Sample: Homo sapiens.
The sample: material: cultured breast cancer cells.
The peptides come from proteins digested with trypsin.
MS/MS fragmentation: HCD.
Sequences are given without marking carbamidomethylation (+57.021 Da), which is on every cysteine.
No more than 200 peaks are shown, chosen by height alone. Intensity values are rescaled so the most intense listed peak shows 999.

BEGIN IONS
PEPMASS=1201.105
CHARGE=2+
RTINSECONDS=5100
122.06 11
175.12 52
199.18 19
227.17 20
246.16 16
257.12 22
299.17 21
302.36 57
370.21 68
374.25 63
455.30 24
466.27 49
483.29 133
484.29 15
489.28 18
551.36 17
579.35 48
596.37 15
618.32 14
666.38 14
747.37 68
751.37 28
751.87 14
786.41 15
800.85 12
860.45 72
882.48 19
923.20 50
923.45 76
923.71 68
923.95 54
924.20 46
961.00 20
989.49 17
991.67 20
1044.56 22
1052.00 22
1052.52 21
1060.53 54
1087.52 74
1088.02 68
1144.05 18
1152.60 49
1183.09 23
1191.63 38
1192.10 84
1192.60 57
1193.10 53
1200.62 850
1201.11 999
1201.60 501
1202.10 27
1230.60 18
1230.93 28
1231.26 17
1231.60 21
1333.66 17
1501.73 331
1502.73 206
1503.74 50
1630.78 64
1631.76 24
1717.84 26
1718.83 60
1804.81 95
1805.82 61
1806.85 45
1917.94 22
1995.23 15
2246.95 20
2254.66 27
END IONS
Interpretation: IIANALSSEPACLAEIEEDKAR isolated at M+1 - fairly high, 90%
Modifications: only the fixed ones | Species: Homo sapiens | Stretches of unproven order: N4-A5, P10-A11, C12-L13
Peaks accounted for: 175.12 (y1), 199.18 (a2), 227.17 (b2), 246.16 (y2), 257.12 (int(ANA)), 299.17 (int(IAN)), 370.21 (int(IANA)), 374.25 (y3), 455.30 (a5), 466.27 (b5-NH3), 483.29 (b5), 484.29 (b5 13C), 489.28 (y4), 579.35 (b6-NH3), 596.37 (b6), 618.32 (y5), 666.38 (b7-NH3), 747.37 (y6), 751.37 (y13^2), 751.87 (y13^2 13C), 860.45 (y7), 989.49 (y8), 1052.00 (y19^2), 1060.53 (y9), 1087.52 (y20^2), 1088.02 (y20^2 13C), 1144.05 (y21^2), 1192.10 (precursor-NH3^2), 1192.60 (precursor-NH3^2 13C), 1193.10 (precursor-NH3^2 13C2), 1200.62 (precursor^2), 1201.11 (precursor^2 13C), 1333.66 (y11), 1501.73 (y13), 1502.73 (y13 13C), 1503.74 (y13 13C2), 1630.78 (y14), 1717.84 (y15), 1804.81 (y16), 1805.82 (y16 13C), 1917.94 (y17)